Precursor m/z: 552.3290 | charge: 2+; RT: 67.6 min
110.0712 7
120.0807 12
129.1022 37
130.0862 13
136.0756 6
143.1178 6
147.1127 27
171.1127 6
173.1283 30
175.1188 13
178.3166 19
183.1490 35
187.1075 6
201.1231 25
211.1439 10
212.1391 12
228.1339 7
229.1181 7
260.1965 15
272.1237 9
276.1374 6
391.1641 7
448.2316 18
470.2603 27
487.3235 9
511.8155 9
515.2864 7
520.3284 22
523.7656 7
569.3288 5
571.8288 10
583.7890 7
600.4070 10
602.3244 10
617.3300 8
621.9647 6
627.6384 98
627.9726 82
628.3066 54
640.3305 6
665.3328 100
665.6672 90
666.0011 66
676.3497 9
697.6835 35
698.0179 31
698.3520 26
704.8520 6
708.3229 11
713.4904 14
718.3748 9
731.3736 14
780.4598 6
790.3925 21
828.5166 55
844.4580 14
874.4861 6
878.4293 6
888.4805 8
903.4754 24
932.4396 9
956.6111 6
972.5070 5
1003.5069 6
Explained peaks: 147.1127 (y1), 260.1965 (y2), 487.3235 (y4), 600.4070 (y5), 713.4904 (y6), 828.5166 (y7), 956.6111 (y8), 276.1374 (b2), 391.1641 (b3), 617.3300 (b5), 731.3736 (b6), 844.4580 (b7), 129.1022 (y1-H2O), 130.0862 (y1-NH3), 212.1391 (b2-CH4SO), 780.4598 (b7-CH4SO), 520.3284 (prec-CH4SO++)
Peptide: M(+15.99)KDLLNLLK [99%]
Mods: oxidation on M1 | Formula: C49H90N12O14S | Mass error: +1.3 ppm | Intensity explained: 21% | Observed mass: 1102.643 Da | Residues whose order the peaks leave open: none

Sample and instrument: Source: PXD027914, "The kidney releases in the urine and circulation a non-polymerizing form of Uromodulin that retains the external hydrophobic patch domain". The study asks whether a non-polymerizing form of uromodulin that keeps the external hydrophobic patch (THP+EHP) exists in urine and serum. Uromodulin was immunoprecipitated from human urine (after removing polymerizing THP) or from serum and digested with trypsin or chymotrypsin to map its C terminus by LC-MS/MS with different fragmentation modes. Conditions of this sample: organism: Homo sapiens; method: Orbitrap Fusion Lumos, trypsin digest, EThcD. Cleavage enzyme: trypsin. Fragmentation was carried out by HCD.